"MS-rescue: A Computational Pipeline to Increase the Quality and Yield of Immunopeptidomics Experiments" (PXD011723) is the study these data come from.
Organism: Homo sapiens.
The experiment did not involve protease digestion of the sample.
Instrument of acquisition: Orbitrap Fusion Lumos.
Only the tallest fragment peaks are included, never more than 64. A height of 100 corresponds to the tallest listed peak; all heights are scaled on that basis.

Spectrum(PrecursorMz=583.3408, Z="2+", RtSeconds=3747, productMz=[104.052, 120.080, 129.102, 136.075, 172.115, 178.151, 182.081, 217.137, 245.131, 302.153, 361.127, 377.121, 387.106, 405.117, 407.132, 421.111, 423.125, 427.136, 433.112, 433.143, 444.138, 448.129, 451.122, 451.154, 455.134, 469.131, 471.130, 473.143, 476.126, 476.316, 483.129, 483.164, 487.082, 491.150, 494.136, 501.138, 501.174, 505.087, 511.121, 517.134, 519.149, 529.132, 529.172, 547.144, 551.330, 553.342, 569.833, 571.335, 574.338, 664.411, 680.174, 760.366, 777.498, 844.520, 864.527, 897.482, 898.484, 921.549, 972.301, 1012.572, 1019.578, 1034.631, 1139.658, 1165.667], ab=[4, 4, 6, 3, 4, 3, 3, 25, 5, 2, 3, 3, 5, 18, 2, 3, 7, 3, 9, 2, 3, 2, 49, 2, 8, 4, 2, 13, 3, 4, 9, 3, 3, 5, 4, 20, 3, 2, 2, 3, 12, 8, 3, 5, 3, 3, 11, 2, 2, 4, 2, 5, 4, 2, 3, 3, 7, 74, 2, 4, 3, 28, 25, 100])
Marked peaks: 104.052 = immonium M; 120.080 = immonium F; 129.102 = y1-H2O; 217.137 = a2; 245.131 = b2; 302.153 = b3; 551.330 = y4; 574.338 = precursor-H2O++; 664.411 = y5; 777.498 = y6; 864.527 = y7; 921.549 = y8; 1019.578 = b9; 1034.631 = y9; 1165.667 = precursor
Best hit: MLGSLLRTFK [near certain]
Modified residues: none
Formula: C53H92N14O13S
Theoretical neutral mass: 1164.6689 Da
Precursor error: -1.6 ppm
Intensity explained: 46%
Backbone bonds with an ion: 7 of 9
Protein: Small ribosomal subunit protein uS14m (MRPS14, O60783)
Residues: 5-14
Species: Homo sapiens
Measured neutral mass: 1164.667 Da